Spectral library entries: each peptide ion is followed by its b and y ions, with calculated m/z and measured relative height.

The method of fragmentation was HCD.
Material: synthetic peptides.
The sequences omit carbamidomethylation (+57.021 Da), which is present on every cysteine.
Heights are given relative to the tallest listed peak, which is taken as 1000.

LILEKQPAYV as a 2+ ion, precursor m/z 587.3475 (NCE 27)
118.0863;158 "y_1" / 227.1754;602 "b_2" / 281.1496;370 "y_2" /
340.2595;91 "b_3" / 447.2764;77 "b_8++" / 449.2395;188 "y_4" /
469.3021;78 "b_4" / 474.2635;107 "y_8++" / 705.3930;207 "y_6" /
725.4556;132 "b_6" / 834.4356;229 "y_7" / 893.5455;480 "b_8" /
947.5197;1000 "y_8" / 1056.6088;122 "b_9"

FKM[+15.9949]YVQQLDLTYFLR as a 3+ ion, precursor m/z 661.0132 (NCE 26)
175.1190;59 "y_1" / 276.1707;80 "b_2" / 288.2030;71 "y_2" /
299.6710;19 "y_4++" / 350.1949;38 "y_5++" / 406.7369;46 "y_6++" /
407.2018;110 "b_6++" / 435.2714;203 "y_3" / 464.2504;20 "y_7++" /
471.2311;270 "b_7++" / 520.7924;16 "y_8++" / 527.7731;121 "b_8++" /
584.8217;30 "y_9++" / 585.2866;372 "b_9++" / 586.2694;94 "b_4" /
598.3348;498 "y_4" / 641.8287;67 "b_10++" / 648.8510;40 "y_10++" /
685.3378;224 "b_5" / 692.3525;59 "b_11++" / 699.3824;755 "y_5" /
812.4665;406 "y_6" / 853.4346;13 "y_13++" / 917.4820;33 "y_14++" /
927.4935;1000 "y_7" / 941.4550;208 "b_7" / 1040.5775;260 "y_8" /
1054.5391;41 "b_8" / 1168.6361;103 "y_9" / 1169.5659;143 "b_9" /
1282.6500;13 "b_10"

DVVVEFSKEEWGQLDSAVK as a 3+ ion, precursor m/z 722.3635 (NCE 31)
147.1128;151 "y_1" / 215.1026;1000 "b_2" / 246.1812;91 "y_2" /
314.1711;592 "b_3" / 317.2183;58 "y_3" / 404.2504;209 "y_4" /
413.2395;106 "b_4" / 502.2640;18 "y_9++" / 517.2637;11 "b_9++" /
519.2773;158 "y_5" / 542.2820;41 "b_5" / 632.3614;191 "y_6" /
689.3505;16 "b_6" / 695.3541;106 "y_12++" / 738.8701;206 "y_13++" /
760.4199;73 "y_7" / 812.4043;316 "y_14++" / 817.4414;455 "y_8" /
876.9256;495 "y_15++" / 926.4598;521 "y_16++" / 975.9940;247 "y_17++" /
1003.5208;221 "y_9" / 1033.5200;31 "b_9" / 1132.5634;163 "y_10" /
1162.5626;106 "b_10" / 1261.6060;191 "y_11" / 1389.7009;39 "y_12" /
1476.7329;31 "y_13" / 1623.8013;15 "y_14"

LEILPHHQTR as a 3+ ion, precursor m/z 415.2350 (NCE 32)
175.1190;77 "y_1" / 243.1339;464 "b_2" / 271.1457;124 "y_4++" /
276.1666;59 "y_2" / 339.6751;707 "y_5++" / 356.2180;30 "b_3" /
388.2015;1000 "y_6++" / 404.2252;193 "y_3" / 444.7436;144 "y_7++" /
501.2856;43 "y_8++" / 541.2841;744 "y_4" / 565.8069;44 "y_9++" /
678.3430;236 "y_5" / 775.3958;844 "y_6" / 888.4799;57 "y_7"

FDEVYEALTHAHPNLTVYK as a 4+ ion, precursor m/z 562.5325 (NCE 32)
147.1128;256 "y_1" / 263.1026;881 "b_2" / 310.1761;510 "y_2" /
348.1942;18 "y_9+++" / 392.1452;451 "b_3" / 393.8805;20 "y_10+++" /
409.2445;137 "y_3" / 417.7396;474 "y_7++" / 427.5630;58 "y_11+++" /
465.2578;39 "y_12+++" / 486.2691;50 "y_8++" / 488.9368;80 "y_13+++" /
491.2137;163 "b_4" / 510.2922;141 "y_4" / 521.7877;65 "y_9++" /
531.9510;18 "y_14+++" / 586.3054;230 "y_15+++" / 590.3171;319 "y_10++" /
619.3282;84 "y_16+++" / 623.3763;61 "y_5" / 640.8409;614 "y_11++" /
654.2770;46 "b_5" / 662.3424;21 "y_17+++" / 697.3830;404 "y_12++" /
700.6848;28 "y_18+++" / 732.9016;1000 "y_13++" / 737.4192;123 "y_6" /
783.3196;43 "b_6" / 797.4229;813 "y_14++" / 834.4720;534 "y_7" /
878.9545;902 "y_15++" / 928.4887;162 "y_16++" / 971.5309;240 "y_8" /
1042.5680;158 "y_9" / 1179.6270;66 "y_10" / 1280.6746;40 "y_11"

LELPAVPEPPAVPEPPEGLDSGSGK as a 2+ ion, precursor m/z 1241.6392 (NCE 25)
204.1343;11 "y_2" / 243.1339;58 "b_2" / 291.1663;13 "y_3" /
348.1878;14 "y_4" / 356.2180;90 "b_3" / 435.2198;34 "y_5" /
453.2708;15 "b_4" / 524.3079;145 "b_5" / 550.2467;34 "y_6" /
623.3763;1000 "b_6" / 663.3308;14 "y_7" / 720.3522;15 "y_8" /
720.4291;14 "b_7" / 817.4070;382 "y_17++" / 849.4716;134 "b_8" /
930.4547;352 "y_19++" / 979.9889;60 "y_20++" / 1043.5004;321 "y_11" /
1064.0338;278 "y_22++" / 1114.6143;37 "b_11" / 1120.5759;66 "y_23++" /
1213.6827;160 "b_12" / 1269.5957;510 "y_13" / 1368.6642;57 "y_14" /
1439.7781;39 "b_14" / 1633.8068;288 "y_17" / 1762.8494;18 "y_18" /
1859.9021;431 "y_19"

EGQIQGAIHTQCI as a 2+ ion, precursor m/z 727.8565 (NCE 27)
132.1019;16 "y_1" / 187.0713;15 "b_2" / 292.1326;339 "y_2" /
315.1299;798 "b_3" / 420.1911;35 "y_3" / 428.2140;199 "b_4" /
514.2531;23 "y_9++" / 521.2388;52 "y_4" / 556.2725;83 "b_5" /
570.7952;40 "y_10++" / 613.2940;21 "b_6" / 634.8244;15 "y_11++" /
658.2977;364 "y_5" / 662.3091;53 "b_12++" / 684.3311;46 "b_7" /
771.3818;156 "y_6" / 797.4152;27 "b_8" / 842.4189;103 "y_7" /
899.4404;1000 "y_8" / 934.4741;52 "b_9" / 1027.4989;337 "y_9" /
1035.5217;41 "b_10" / 1140.5830;347 "y_10" / 1163.5803;120 "b_11"

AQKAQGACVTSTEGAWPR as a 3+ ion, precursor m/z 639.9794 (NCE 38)
175.1190;155 "y_1" / 200.1030;230 "b_2" / 272.1717;389 "y_2" /
328.1979;70 "b_3" / 399.2350;116 "b_4" / 408.1951;52 "b_8++" /
408.7036;22 "y_7++" / 452.2196;15 "y_8++" / 458.2510;171 "y_3" /
508.2531;32 "b_10++" / 527.2936;101 "b_5" / 529.2881;126 "y_4" /
584.3151;55 "b_6" / 586.3096;1000 "y_5" / 655.3522;189 "b_7" /
715.3522;548 "y_6" / 815.3829;175 "b_8" / 816.3999;464 "y_7" /
859.9176;18 "y_16++" / 903.4319;724 "y_8" / 914.4512;39 "b_9" /
1004.4796;702 "y_9" / 1103.5480;145 "y_10" / 1263.5786;38 "y_11" /
1391.6372;24 "y_13"

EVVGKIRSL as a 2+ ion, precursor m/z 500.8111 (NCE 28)
132.1019;14 "y_1" / 219.1339;17 "y_2" / 229.1183;507 "b_2" /
308.7107;34 "y_5++" / 328.1867;61 "b_3" / 337.2214;176 "y_6++" /
375.2350;102 "y_3" / 385.2082;17 "b_4" / 386.7556;907 "y_7++" /
391.7478;49 "b_7++" / 435.2638;138 "b_8++" / 436.2898;164 "y_8++" /
488.3191;341 "y_4" / 513.3031;8 "b_5" / 616.4141;136 "y_5" /
626.3872;15 "b_6" / 673.4355;1000 "y_6" / 772.5040;829 "y_7" /
782.4883;11 "b_7"

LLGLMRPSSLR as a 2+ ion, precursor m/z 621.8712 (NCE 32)
175.1190;1000 "y_1" / 227.1754;261 "b_2" / 284.1969;383 "b_3" /
288.2030;47 "y_2" / 358.2141;54 "y_6++" / 375.2350;20 "y_3" /
397.2809;66 "b_4" / 423.7343;34 "y_7++" / 462.2671;29 "y_4" /
480.2764;38 "y_8++" / 508.7871;65 "y_9++" / 559.3198;530 "y_5" /
565.3292;80 "y_10++" / 684.4225;131 "b_6" / 846.4614;22 "y_7" /
868.5073;19 "b_8" / 955.5394;105 "b_9" / 1016.5670;40 "y_9" /
1068.6234;262 "b_10"

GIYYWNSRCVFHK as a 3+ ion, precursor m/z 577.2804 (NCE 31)
147.1128;85 "y_1" / 171.1128;193 "b_2" / 284.1717;136 "y_2" /
334.1761;87 "b_3" / 431.2401;62 "y_3" / 467.2398;15 "y_7++" /
524.2613;99 "y_8++" / 617.3009;581 "y_9++" / 690.3392;89 "y_5" /
698.8326;638 "y_10++" / 780.3643;1000 "y_11++" / 933.4724;16 "y_7" /
1047.5153;33 "y_8" / 1233.5946;22 "y_9"

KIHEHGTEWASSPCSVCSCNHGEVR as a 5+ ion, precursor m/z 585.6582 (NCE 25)
127.0866;7 "b_3+++" / 175.1190;27 "y_1" / 202.1186;5 "y_3++" /
242.1863;5 "b_2" / 274.1874;55 "y_2" / 397.1965;14 "b_10+++" /
402.2116;9 "b_7++" / 406.5099;33 "y_10+++" / 426.2072;9 "b_11+++" /
435.5205;15 "y_11+++" / 436.1956;19 "y_7++" / 455.2178;10 "b_12+++" /
460.2514;37 "y_4" / 466.7329;37 "b_8++" / 479.7116;76 "y_8++" /
487.5688;7 "b_13+++" / 488.8641;12 "y_12+++" / 508.2878;7 "b_4" /
521.2150;1000 "y_13+++" / 540.9123;7 "b_14+++" / 550.2256;65 "y_14+++" /
559.7269;493 "y_9++" / 595.2911;213 "b_10++" / 597.3104;19 "y_5" /
609.2612;192 "y_10++" / 638.8071;164 "b_11++" / 645.3467;12 "b_5" /
652.7772;551 "y_11++" / 682.3231;373 "b_12++" / 711.3533;14 "y_6" /
730.8495;23 "b_13++" / 732.7925;165 "y_12++" / 781.3188;297 "y_13++" /
810.8648;23 "b_14++" / 824.8349;15 "y_14++" / 854.3808;31 "b_15++" /
871.3839;16 "y_7" / 932.4584;14 "b_8" / 958.4160;19 "y_8" /
1118.4465;15 "y_9"

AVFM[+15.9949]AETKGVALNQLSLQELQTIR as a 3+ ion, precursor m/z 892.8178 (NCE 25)
171.1128;76 "b_2" / 175.1190;314 "y_1" / 288.2030;138 "y_2" /
318.1812;92 "b_3" / 389.2507;389 "y_3" / 444.2509;53 "y_7++" /
465.2166;100 "b_4" / 476.2339;44 "b_9++" / 500.7929;51 "y_8++" /
517.3093;409 "y_4" / 525.7681;71 "b_10++" / 536.2537;95 "b_5" /
544.3090;32 "y_9++" / 561.2866;169 "b_11++" / 600.8510;61 "y_10++" /
617.8287;109 "b_12++" / 630.3933;276 "y_5" / 664.8802;40 "y_11++" /
665.2963;115 "b_6" / 674.8501;180 "b_13++" / 721.9017;36 "y_12++" /
738.8794;661 "b_14++" / 759.4359;428 "y_6" / 766.3440;73 "b_7" /
778.4437;26 "y_13++" / 795.4214;271 "b_15++" / 838.9374;105 "b_16++" /
887.4945;777 "y_7" / 894.4390;52 "b_8" / 951.4604;77 "b_9" /
956.0547;21 "y_17++" / 959.5088;35 "b_18++" / 1000.5786;324 "y_8" /
1006.5786;39 "y_18++" / 1024.0300;101 "b_19++" / 1050.5288;298 "b_10" /
1071.0999;38 "y_19++" / 1080.5721;33 "b_20++" / 1087.6106;1000 "y_9" /
1106.6184;59 "y_20++" / 1121.5659;209 "b_11" / 1144.6014;18 "b_21++" /
1180.1361;28 "y_21++" / 1200.6947;300 "y_10" / 1234.6500;202 "b_12" /
1253.6703;50 "y_22++" / 1328.7533;85 "y_11" / 1348.6930;95 "b_13" /
1442.7961;85 "y_12" / 1476.7516;50 "b_14" / 1589.8356;37 "b_15"